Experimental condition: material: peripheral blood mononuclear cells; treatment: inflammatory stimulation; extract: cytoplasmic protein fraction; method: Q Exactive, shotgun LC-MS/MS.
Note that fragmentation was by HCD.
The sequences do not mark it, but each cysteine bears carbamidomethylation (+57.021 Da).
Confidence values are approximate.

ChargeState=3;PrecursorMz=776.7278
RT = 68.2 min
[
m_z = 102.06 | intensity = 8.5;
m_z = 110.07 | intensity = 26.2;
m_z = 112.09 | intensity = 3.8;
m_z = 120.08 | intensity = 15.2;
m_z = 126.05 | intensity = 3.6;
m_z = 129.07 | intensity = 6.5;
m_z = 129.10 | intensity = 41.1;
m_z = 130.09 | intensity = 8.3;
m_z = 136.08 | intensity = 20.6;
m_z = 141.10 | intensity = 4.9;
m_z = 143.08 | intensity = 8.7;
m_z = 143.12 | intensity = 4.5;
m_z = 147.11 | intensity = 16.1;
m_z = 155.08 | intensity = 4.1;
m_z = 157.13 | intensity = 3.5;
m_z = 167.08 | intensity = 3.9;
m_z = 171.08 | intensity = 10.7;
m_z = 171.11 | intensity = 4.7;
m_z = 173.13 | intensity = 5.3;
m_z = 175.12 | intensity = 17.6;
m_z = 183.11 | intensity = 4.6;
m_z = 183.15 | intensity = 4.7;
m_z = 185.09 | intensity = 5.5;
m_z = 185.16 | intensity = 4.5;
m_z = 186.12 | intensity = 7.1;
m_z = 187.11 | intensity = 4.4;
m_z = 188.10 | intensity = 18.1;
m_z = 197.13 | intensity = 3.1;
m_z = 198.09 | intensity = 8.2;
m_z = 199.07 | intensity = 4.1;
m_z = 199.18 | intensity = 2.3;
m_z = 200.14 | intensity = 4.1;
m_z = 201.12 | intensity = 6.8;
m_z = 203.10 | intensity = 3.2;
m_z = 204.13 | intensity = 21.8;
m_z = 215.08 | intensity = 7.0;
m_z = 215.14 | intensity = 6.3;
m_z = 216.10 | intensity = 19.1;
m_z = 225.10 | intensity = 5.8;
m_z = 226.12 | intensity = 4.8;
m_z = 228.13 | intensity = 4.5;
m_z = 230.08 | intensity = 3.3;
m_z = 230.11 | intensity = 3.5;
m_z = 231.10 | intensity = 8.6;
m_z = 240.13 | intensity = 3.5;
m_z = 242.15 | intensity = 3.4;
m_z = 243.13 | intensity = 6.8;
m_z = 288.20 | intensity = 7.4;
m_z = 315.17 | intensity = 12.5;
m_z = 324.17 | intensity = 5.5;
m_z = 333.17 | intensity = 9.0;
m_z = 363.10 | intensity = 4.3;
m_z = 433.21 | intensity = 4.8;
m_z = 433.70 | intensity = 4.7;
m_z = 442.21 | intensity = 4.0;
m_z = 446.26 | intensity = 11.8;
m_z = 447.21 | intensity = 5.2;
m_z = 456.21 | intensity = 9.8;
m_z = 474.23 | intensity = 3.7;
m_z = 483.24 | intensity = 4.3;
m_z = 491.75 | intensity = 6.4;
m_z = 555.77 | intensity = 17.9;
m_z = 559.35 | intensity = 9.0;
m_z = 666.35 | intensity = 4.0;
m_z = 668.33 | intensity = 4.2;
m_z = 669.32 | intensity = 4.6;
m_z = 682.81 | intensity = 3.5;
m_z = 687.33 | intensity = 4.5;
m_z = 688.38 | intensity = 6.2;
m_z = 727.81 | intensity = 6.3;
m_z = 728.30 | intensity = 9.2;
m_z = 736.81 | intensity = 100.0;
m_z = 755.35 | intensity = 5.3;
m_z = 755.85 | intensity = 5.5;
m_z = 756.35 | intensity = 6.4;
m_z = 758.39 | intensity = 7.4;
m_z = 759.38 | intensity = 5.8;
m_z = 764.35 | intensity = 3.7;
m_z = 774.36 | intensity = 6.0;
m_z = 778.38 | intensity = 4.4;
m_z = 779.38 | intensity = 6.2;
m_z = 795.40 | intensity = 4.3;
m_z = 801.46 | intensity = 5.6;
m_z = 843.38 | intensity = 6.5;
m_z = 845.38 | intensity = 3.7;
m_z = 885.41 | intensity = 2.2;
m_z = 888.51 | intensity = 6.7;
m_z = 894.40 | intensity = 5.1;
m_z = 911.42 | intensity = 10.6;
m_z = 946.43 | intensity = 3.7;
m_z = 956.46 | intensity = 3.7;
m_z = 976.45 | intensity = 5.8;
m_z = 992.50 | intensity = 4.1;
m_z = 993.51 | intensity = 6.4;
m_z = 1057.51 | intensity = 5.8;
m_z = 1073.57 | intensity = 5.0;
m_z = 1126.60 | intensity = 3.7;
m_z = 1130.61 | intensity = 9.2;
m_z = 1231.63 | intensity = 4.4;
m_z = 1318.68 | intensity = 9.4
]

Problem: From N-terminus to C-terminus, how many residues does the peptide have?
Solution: It has 23 residues.

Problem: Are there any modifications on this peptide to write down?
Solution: No.

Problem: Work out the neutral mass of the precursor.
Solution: 2327.162 Da, which is the difference m/z − 1.00728 multiplied by 3.

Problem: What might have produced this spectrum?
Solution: NTEDKVSHVSTGGGASLELLEGK
How sure: firm, 99%
Other contenders: none close

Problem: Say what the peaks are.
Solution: y1 (147.11); y2 (204.13); y3 (333.17); y4 (446.26); y5 (559.35); y6 (688.38); y7 (801.46); y8 (888.51); y11 (1073.57); y12 (1130.61); y13 (1231.63); y14 (1318.68); y20²⁺ (992.50); b2 (216.10); b6 (687.33); b7 (774.36); b8 (911.42); b8²⁺ (456.21); b16²⁺ (764.35); b18²⁺ (885.41); y1-H2O (129.10); y1-NH3 (130.09); y2-H2O (186.12); y2-NH3 (187.11); y3-H2O (315.17); b2-H2O (198.09); b2-NH3 (199.07); b6-H2O (669.32); b7-H2O (756.35); b8-NH3 (894.40); b8-H2O²⁺ (447.21); b16-H2O²⁺ (755.35); b16-NH3²⁺ (755.85); a2 (188.10); int VSH (324.17); Imm-E (102.06); Imm-H (110.07)

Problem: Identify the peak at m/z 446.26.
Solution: The peak at m/z 446.26 is the ion y4, which here means the last 4 residues (LEGK), charge 1+.